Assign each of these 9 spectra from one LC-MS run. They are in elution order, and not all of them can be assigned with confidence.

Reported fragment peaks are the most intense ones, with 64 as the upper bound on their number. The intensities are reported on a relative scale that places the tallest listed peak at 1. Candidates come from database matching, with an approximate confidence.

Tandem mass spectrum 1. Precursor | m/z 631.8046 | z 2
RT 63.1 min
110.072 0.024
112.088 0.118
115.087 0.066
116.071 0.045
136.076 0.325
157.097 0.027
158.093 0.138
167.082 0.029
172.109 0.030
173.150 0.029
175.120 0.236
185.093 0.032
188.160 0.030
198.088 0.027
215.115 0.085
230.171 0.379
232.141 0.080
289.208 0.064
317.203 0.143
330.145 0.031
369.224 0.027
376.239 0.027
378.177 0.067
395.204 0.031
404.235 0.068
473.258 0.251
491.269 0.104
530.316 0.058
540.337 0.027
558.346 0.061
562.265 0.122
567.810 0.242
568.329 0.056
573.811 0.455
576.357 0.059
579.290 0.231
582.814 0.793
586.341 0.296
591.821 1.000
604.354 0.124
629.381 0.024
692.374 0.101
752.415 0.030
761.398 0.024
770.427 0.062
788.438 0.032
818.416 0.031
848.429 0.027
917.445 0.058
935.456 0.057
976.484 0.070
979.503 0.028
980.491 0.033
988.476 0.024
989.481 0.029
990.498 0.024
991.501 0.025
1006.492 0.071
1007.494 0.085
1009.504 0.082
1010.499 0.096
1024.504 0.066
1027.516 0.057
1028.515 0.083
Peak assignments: 175.120: y1 | 232.141: y2 | 395.204: y3 | 579.290: y5 | 692.374: y6 | 317.203: b1 | 404.235: b2 | 158.093: y1-NH3 | 215.115: y2-NH3 | 378.177: y3-NH3 | 562.265: y5-NH3 | 761.398: y7-H3PO4 | 848.429: y8-H3PO4 | 473.258: b3-H3PO4 | 586.341: b4-H3PO4 | 770.427: b6-H3PO4 | 289.208: a1 | 376.239: a2 | 582.814: parent-H3PO4++ | 157.097: int PS-CO | 167.082: int PS-H2O | 185.093: int PS | 112.088: immonium R-NH3 | 136.076: immonium Y | 230.171: intact tag
Possible sequences:
#1 (+229.16)-SSS(+79.97)LPSYGR | fairly high, 95%
Modified residues: a TMT 6/10/11-plex tag on the N-terminus and phosphorylation on S3; Molecular formula: C48[13C]4H85N13[15N]O20P; Calculated mass: 1261.5907 Da; Bonds covered: 7 of 8

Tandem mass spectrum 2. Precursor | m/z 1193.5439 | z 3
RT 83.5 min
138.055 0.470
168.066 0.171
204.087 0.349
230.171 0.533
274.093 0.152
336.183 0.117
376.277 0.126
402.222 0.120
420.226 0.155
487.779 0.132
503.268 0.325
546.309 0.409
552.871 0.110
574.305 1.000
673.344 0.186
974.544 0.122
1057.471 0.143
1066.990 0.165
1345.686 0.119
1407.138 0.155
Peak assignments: 376.277: y1 | 974.544: y6 | 487.779: y6++ | 402.222: b2 | 503.268: b3 | 574.305: b4 | 546.309: a4 | 420.226: int PPPQ | 230.171: intact tag
Possible sequences:
#1 (+229.16)-DGTAPPPQS(+79.97)PSSPGSGQDEDWSDEESPRK(+229.16) | very low, 25%
#2 (+229.16)-DGTAPPPQSPSS(+79.97)PGSGQDEDWSDEESPRK(+229.16) | very low, 15%
#3 (+229.16)-DGTAPPPQSPSSPGS(+79.97)GQDEDWSDEESPRK(+229.16) | very low, 5%
#4 (+229.16)-DGTAPPPQSPS(+79.97)SPGSGQDEDWSDEESPRK(+229.16) | very low, 5%

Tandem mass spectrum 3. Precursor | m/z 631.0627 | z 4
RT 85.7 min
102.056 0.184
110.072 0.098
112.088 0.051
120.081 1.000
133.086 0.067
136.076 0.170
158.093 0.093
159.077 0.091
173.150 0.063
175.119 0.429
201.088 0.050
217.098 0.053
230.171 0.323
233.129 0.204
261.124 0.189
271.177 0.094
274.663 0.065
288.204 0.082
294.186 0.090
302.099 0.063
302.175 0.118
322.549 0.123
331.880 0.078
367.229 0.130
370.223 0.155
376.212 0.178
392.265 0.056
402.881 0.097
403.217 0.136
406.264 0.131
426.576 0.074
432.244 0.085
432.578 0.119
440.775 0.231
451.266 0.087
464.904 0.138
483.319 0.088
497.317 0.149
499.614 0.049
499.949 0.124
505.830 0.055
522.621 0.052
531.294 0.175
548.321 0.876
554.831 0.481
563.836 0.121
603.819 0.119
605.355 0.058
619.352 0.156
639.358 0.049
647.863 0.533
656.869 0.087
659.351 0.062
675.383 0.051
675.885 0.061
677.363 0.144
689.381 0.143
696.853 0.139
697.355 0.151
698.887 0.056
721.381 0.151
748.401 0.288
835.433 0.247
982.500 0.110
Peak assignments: 175.119: y1 | 288.204: y2 | 451.266: y3 | 548.321: y4 | 274.663: y4++ | 677.363: y5 | 748.401: y6 | 835.433: y7 | 982.500: y8 | 367.229: b1 | 406.264: b3++ | 271.177: b3+++ | 603.819: b6++ | 402.881: b6+++ | 696.853: b8++ | 464.904: b8+++ | 158.093: y1-NH3 | 531.294: y4-NH3 | 659.351: y5-H2O | 440.775: b4-H3PO4++ | 497.317: b5-H3PO4++ | 554.831: b6-H3PO4++ | 619.352: b7-H3PO4++ | 647.863: b8-H3PO4++ | 721.381: b9-H3PO4++ | 159.077: int SA | 201.088: int AE | 233.129: int PY-CO | 261.124: int PY | 302.099: int DEG | 102.056: immonium E | 110.072: immonium H | 112.088: immonium R-NH3 | 120.081: immonium F | 136.076: immonium Y | 230.171: intact tag | 403.217: b6+++ isotope | 697.355: b8++ isotope
Possible sequences:
#1 (+229.16)-HSK(+229.16)S(+79.97)IDEGM(+15.99)FSAEPYLR | fairly high, 95%
#2 (+229.16)-HS(+79.97)K(+229.16)SIDEGM(+15.99)FSAEPYLR | very low, 5%
Modified residues: a TMT 6/10/11-plex tag on the N-terminus, a TMT 6/10/11-plex tag on K3, phosphorylation on S4 and oxidation on M9; Molecular formula: C102[13C]8H172N25[15N]2O36PS; Calculated mass: 2520.2126 Da; Bonds covered: 12 of 16

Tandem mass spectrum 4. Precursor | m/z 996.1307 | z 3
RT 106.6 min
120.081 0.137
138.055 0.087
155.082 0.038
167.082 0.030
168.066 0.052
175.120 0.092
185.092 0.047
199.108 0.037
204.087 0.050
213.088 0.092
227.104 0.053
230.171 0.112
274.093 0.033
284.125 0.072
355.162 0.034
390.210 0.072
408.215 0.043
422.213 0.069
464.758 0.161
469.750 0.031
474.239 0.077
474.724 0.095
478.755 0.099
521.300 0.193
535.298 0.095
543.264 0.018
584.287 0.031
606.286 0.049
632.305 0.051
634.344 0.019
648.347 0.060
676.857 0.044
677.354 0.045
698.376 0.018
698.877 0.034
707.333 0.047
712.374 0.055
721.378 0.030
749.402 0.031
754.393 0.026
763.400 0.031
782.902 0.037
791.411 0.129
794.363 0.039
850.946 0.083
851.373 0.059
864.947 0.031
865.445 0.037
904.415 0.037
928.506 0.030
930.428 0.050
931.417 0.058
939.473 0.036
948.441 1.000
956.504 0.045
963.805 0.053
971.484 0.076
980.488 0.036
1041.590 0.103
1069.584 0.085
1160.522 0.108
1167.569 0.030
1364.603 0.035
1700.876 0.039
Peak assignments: 175.120: y1 | 390.210: y3 | 606.286: y5 | 707.333: y6 | 794.363: y7 | 948.441: y9 | 474.724: y9++ | 1160.522: y11 | 1364.603: y13 | 474.239: b2 | 1167.569: b8 | 584.287: b8++ | 930.428: y9-H2O | 931.417: y9-NH3 | 543.264: b3-H3PO4 | 422.213: b6-H3PO4++ | 956.504: b7-H3PO4 | 478.755: b7-H3PO4++ | 1069.584: b8-H3PO4 | 535.298: b8-H3PO4++ | 648.347: b10-H3PO4++ | 676.857: b11-H3PO4++ | 712.374: b12-H3PO4++ | 791.411: b14-H3PO4++ | 864.947: b15-H3PO4++ | 155.082: int PG | 185.092: int PD-CO | 199.108: int PE-CO | 213.088: int PD | 227.104: int PE | 284.125: int PEG | 355.162: int PEGA | 120.081: immonium F | 230.171: intact tag | 677.354: b11-H3PO4++ isotope | 865.445: b15-H3PO4++ isotope
Possible sequences:
#1 (+229.16)-EDS(+79.97)RGSLIPEGATGFPDPGSTSENTR | low, 50%
#2 (+229.16)-EDSRGS(+79.97)LIPEGATGFPDPGSTSENTR | low, 45%

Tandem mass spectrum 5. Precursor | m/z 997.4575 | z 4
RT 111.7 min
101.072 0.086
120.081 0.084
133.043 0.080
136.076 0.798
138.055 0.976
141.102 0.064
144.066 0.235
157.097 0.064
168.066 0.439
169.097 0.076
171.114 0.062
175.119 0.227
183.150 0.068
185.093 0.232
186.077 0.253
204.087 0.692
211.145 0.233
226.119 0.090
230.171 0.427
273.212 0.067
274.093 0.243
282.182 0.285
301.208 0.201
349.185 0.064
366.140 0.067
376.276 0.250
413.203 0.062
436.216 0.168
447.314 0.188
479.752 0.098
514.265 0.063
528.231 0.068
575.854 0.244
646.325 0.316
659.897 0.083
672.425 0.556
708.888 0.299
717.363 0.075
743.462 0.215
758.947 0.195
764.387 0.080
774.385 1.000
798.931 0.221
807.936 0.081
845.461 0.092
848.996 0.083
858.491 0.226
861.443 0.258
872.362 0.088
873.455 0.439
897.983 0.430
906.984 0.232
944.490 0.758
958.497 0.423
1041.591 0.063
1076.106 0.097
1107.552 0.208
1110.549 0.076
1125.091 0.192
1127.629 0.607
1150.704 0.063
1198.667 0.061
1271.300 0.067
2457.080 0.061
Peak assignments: 175.119: y1 | 349.185: y3 | 436.216: y4 | 764.387: y7 | 861.443: y8 | 958.497: y9 | 479.752: y9++ | 646.325: b4 | 717.363: b5 | 774.385: b6 | 873.455: b7 | 944.490: b8 | 1107.552: b9 | 514.265: y10-H3PO4++ | 845.461: a7 | 413.203: int PSVE | 528.231: int PSVED | 101.072: immonium Q | 120.081: immonium F | 133.043: immonium C(cam) | 136.076: immonium Y | 230.171: intact tag
Possible sequences:
#1 (+229.16)-TAEDAGVAYPSVEDSQEVC(+57.02)TTSFSTS(+79.97)PPSQLSSSR | low, 60%
#2 (+229.16)-TAEDAGVAYPS(+79.97)VEDSQEVC(+57.02)TTSFSTSPPSQLSSSR | very low, 10%

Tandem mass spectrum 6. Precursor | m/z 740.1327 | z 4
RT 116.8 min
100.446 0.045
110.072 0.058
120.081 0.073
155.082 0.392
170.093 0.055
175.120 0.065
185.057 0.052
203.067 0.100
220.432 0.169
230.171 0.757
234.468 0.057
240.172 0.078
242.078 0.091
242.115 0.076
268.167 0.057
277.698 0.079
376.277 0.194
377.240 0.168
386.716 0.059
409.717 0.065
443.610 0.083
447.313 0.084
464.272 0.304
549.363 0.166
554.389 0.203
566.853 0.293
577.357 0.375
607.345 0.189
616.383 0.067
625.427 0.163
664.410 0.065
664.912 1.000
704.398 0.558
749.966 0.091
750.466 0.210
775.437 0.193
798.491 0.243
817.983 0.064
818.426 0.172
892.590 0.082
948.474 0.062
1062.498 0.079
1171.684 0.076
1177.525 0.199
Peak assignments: 376.277: y1 | 447.313: y2 | 607.345: y3 | 704.398: y4 | 775.437: y5 | 566.853: y6++ | 616.383: y7++ | 664.912: y8++ | 443.610: y8+++ | 749.966: y10++ | 798.491: y11++ | 377.240: b1 | 464.272: b2 | 577.357: b3 | 818.426: b6-H3PO4 | 1062.498: b8-H3PO4 | 1177.525: b9-H3PO4 | 549.363: a3 | 155.082: int PG | 185.057: int DS-H2O | 203.067: int DS | 242.115: int SPG | 268.167: int PGL | 554.389: int PVK(+229.16) | 625.427: int PVK(+229.16)A | 120.081: immonium F | 230.171: intact tag
Possible sequences:
#1 (+229.16)-FSIGS(+79.97)DEDDSPGLPVK(+229.16)APC(+57.02)AK(+229.16) | high, 99%
Modified residues: a TMT 6/10/11-plex tag on the N-terminus, phosphorylation on S5, a TMT 6/10/11-plex tag on K16, carbamidomethylation on C19 and a TMT 6/10/11-plex tag on K21; Molecular formula: C118[13C]12H209N27[15N]3O43PS; Calculated mass: 2956.4862 Da; Bonds covered: 13 of 20

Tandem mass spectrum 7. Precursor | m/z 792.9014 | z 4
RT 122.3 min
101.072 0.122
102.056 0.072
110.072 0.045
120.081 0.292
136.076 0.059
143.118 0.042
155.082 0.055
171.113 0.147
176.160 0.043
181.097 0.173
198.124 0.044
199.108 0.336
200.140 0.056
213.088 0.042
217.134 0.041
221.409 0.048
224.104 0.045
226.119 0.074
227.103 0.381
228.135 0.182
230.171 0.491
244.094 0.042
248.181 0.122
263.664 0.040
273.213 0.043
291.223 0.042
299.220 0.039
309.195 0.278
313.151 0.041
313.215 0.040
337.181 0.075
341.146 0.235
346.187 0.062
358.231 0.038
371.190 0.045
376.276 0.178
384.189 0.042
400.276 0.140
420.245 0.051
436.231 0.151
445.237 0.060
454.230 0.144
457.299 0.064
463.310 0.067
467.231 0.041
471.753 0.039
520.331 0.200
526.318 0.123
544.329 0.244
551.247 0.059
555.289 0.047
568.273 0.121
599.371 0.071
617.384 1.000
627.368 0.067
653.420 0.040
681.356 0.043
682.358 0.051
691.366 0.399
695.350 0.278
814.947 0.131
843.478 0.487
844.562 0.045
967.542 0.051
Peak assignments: 376.276: y1 | 463.310: y2 | 520.331: y3 | 617.384: y4 | 309.195: y4++ | 843.478: y6 | 400.276: b2 | 457.299: b3 | 544.329: b4 | 691.366: b5 | 599.371: y4-H2O | 526.318: b4-H2O | 627.368: b5-CH4SO | 273.213: a1 | 155.082: int PG | 199.108: int PE-CO | 200.140: int NL-CO | 227.103: int PE | 228.135: int NL | 244.094: int EN | 341.146: int PEN | 454.230: int PENL | 568.273: int PENLN | 681.356: int PENLNL | 102.056: immonium E | 120.081: immonium F | 230.171: intact tag
Possible sequences:
#1 (+229.16)-AVGSM(+15.99)PT(+79.97)AGSAGSVPENLNLFPEPGSK(+229.16) | low, 40%
#2 (+229.16)-AVGSM(+15.99)PTAGS(+79.97)AGSVPENLNLFPEPGSK(+229.16) | very low, 30%
#3 (+229.16)-AVGSM(+15.99)PTAGSAGS(+79.97)VPENLNLFPEPGSK(+229.16) | very low, 15%

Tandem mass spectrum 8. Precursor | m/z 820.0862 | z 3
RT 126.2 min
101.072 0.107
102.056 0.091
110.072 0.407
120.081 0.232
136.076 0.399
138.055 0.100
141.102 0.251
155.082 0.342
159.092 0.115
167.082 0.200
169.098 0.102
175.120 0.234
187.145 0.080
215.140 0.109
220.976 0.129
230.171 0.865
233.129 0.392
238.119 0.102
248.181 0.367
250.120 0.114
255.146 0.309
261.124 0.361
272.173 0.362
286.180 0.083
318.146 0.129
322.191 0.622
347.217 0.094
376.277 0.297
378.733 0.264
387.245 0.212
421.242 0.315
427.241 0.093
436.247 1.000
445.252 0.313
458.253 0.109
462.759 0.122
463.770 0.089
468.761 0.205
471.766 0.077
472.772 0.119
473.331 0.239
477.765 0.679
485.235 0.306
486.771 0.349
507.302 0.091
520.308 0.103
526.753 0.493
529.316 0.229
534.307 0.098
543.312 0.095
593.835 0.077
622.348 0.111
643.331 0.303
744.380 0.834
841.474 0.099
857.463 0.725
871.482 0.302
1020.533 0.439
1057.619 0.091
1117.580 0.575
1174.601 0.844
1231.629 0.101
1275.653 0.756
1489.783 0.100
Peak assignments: 175.120: y1 | 272.173: y2 | 458.253: y3 | 643.331: y5 | 744.380: y6 | 857.463: y7 | 1020.533: y8 | 1117.580: y9 | 1174.601: y10 | 1275.653: y11 | 1489.783: y13 | 485.235: b6++ | 255.146: y2-NH3 | 322.191: b4-H3PO4++ | 378.733: b5-H3PO4++ | 871.482: b6-H3PO4 | 436.247: b6-H3PO4++ | 486.771: b7-H3PO4++ | 526.753: b7-H2O++ | 543.312: b8-H3PO4++ | 593.835: b9-H3PO4++ | 622.348: b10-H3PO4++ | 155.082: int GP | 187.145: int TI-CO | 215.140: int TI | 233.129: int PY-CO | 261.124: int PY | 318.146: int GPY | 101.072: immonium Q | 136.076: immonium Y | 159.092: immonium W | 230.171: intact tag
Possible sequences:
#1 (+229.16)-RTSS(+79.97)LDTITGPYLTGQWPR | medium, 70%
#2 (+229.16)-RTS(+79.97)SLDTITGPYLTGQWPR | very low, 20%
#3 (+229.16)-RT(+79.97)SSLDTITGPYLTGQWPR | very low, 5%

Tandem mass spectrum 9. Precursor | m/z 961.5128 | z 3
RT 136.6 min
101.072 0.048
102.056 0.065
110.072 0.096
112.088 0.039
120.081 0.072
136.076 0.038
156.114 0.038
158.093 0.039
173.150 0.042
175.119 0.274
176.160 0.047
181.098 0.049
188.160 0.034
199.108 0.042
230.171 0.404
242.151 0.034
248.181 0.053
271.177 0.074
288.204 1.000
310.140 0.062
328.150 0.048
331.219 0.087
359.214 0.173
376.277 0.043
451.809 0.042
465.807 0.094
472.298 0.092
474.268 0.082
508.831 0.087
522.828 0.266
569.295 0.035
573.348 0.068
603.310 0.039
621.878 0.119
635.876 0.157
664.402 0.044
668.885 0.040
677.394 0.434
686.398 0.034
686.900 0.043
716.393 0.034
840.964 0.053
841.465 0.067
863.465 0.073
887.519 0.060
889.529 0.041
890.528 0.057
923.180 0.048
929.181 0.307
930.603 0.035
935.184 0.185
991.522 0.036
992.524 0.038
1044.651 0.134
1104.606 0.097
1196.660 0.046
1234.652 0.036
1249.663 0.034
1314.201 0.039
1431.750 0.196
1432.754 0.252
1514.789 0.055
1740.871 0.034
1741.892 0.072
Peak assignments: 175.119: y1 | 288.204: y2 | 474.268: y4 | 603.310: y5 | 716.393: y6 | 863.465: y7 | 991.522: y8 | 1104.606: y9 | 1431.750: y12 | 359.214: b1 | 472.298: b2 | 573.348: b3 | 930.603: b4 | 465.807: b4++ | 1044.651: b5 | 522.828: b5++ | 635.876: b7++ | 158.093: y1-NH3 | 271.177: y2-NH3 | 1514.789: y13-H3PO4 | 1740.871: y15-H3PO4 | 677.394: b8-H3PO4++ | 840.964: b11-H3PO4++ | 331.219: a1 | 181.098: int PT-H2O | 199.108: int PT | 242.151: int LQ | 310.140: int PTE-H2O | 328.150: int PTE | 569.295: int PTELQ | 101.072: immonium Q | 102.056: immonium E | 112.088: immonium R-NH3 | 120.081: immonium F | 230.171: intact tag | 841.465: b11-H3PO4++ isotope | 992.524: y8 isotope | 1432.754: y12 isotope
Possible sequences:
#1 (+229.16)-ELTK(+229.16)NPET(+79.97)PTELQFIEADLR | high, 99%
Modified residues: a TMT 6/10/11-plex tag on the N-terminus, a TMT 6/10/11-plex tag on K4 and phosphorylation on T8; Molecular formula: C119[13C]8H207N28[15N]2O43P; Calculated mass: 2881.4880 Da; Bonds covered: 15 of 19

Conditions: The sample under study is from Mus musculus. Proteolytic enzyme: trypsin. Fragmentation type: HCD.